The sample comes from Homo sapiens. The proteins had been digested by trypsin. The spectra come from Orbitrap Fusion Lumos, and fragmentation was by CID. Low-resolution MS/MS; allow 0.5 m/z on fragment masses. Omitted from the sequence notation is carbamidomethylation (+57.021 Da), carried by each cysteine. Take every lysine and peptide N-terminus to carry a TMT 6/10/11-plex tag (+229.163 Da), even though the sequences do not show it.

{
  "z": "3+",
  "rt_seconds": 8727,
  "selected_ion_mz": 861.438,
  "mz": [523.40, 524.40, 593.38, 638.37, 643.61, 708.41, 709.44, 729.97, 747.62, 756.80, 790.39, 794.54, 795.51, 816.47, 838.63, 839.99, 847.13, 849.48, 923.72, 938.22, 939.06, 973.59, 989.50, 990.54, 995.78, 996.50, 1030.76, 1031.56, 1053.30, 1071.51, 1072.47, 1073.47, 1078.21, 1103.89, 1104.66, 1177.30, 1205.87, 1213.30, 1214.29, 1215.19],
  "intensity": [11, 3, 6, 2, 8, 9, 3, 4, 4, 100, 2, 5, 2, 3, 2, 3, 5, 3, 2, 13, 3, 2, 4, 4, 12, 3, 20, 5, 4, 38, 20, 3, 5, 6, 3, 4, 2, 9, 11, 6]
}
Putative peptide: unassigned
Precursor neutral mass: 2581.292 Da